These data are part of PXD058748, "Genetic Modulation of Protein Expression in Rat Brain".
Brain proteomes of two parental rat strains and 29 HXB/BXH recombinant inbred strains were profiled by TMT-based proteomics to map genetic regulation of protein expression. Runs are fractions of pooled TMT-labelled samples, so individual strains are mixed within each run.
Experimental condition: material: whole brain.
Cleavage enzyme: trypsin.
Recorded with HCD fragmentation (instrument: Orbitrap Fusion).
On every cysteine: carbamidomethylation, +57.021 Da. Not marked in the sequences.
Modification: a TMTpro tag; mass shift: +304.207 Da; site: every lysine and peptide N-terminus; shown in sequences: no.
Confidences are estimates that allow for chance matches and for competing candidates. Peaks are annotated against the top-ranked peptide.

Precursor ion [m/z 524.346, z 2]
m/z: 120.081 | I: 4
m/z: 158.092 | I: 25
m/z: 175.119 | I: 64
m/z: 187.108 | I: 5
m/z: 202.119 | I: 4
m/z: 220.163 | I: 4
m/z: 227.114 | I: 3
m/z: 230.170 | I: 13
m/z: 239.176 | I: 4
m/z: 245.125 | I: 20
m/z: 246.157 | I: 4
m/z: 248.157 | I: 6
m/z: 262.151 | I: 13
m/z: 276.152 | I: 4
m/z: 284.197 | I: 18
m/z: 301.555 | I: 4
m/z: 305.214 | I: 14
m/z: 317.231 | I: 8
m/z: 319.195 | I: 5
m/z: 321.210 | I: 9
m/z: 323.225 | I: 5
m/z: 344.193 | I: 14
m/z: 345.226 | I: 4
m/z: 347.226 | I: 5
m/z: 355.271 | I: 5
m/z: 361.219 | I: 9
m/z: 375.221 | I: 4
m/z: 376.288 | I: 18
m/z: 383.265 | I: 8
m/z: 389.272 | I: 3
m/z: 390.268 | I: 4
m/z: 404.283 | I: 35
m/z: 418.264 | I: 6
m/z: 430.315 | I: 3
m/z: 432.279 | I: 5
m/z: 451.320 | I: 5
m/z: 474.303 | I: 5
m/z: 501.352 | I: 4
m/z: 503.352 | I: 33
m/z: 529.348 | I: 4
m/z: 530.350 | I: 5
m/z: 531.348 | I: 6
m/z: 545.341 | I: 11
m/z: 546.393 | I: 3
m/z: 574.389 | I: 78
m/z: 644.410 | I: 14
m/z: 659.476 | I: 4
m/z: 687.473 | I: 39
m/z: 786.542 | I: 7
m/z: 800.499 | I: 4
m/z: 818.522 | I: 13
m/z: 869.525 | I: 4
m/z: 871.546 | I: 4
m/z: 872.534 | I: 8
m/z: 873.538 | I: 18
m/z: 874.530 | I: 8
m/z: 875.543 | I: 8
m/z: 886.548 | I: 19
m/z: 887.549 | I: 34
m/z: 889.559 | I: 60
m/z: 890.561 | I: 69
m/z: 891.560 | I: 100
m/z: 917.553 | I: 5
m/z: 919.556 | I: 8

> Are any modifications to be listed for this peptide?
No reportable modification.

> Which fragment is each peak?
158.092: y1-NH3, 175.119: y1, 187.108: VS internal, 245.125: y2-NH3, 262.151: y2, 284.197: VAI internal, 305.214: intact tag, 344.193: y3-NH3, 361.219: y3, 376.288: a1, 383.265: VAIV internal, 404.283: b1, 474.303: y4, 503.352: b2, 545.341: y5, 546.393: a3, 574.389: b3, 644.410: y6, 659.476: a4, 687.473: b4, 786.542: b5

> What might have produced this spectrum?
VVAIVSR (confidence 0.99)

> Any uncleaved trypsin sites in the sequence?
No.